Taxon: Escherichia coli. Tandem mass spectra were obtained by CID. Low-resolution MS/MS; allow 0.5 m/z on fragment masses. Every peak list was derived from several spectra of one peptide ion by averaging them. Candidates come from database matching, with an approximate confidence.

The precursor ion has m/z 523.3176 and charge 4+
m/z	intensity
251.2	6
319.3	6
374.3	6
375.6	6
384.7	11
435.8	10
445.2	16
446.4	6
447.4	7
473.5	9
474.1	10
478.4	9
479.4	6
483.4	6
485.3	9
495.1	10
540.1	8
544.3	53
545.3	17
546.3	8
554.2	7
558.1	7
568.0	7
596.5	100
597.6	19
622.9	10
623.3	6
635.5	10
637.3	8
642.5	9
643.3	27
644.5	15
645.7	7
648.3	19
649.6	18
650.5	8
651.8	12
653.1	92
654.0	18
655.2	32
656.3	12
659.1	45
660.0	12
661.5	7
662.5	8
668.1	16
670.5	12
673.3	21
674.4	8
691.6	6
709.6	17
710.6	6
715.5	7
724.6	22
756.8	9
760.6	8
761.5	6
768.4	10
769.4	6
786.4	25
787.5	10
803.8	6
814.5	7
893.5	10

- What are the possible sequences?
  HSFISTLLGIKHLVVAINK (99%)

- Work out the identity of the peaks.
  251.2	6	n/a
319.3	6	n/a
374.3	6	y3
375.6	6	n/a
384.7	11	n/a
435.8	10	n/a
445.2	16	y4
446.4	6	y4 M+1
447.4	7	y8++
473.5	9	n/a
474.1	10	n/a
478.4	9	n/a
479.4	6	n/a
483.4	6	n/a
485.3	9	b4
495.1	10	n/a
540.1	8	n/a
544.3	53	y5
545.3	17	y5 M+1
546.3	8	n/a
554.2	7	b5-H2O
558.1	7	n/a
568.0	7	n/a
596.5	100	y11++
597.6	19	n/a
622.9	10	n/a
623.3	6	n/a
635.5	10	n/a
637.3	8	n/a
642.5	9	n/a
643.3	27	y6
644.5	15	n/a
645.7	7	n/a
648.3	19	n/a
649.6	18	n/a
650.5	8	n/a
651.8	12	n/a
653.1	92	y12++
654.0	18	n/a
655.2	32	b6-H2O
656.3	12	b6-H2O M+1
659.1	45	b12-H2O++
660.0	12	n/a
661.5	7	n/a
662.5	8	n/a
668.1	16	b12++
670.5	12	n/a
673.3	21	b6
674.4	8	b6 M+1
691.6	6	n/a
709.6	17	y13++
710.6	6	n/a
715.5	7	n/a
724.6	22	b13++
756.8	9	n/a
760.6	8	n/a
761.5	6	n/a
768.4	10	b7-H2O
769.4	6	b7-H2O M+1
786.4	25	b7
787.5	10	b7 M+1
803.8	6	n/a
814.5	7	n/a
893.5	10	y8

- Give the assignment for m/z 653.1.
  The identity of the m/z 653.1 peak is y12++: the last 12 residues (LGIKHLVVAINK), charge 2+.

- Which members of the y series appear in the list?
  y3, y4, y5, y6, y8, y11, y12 and y13.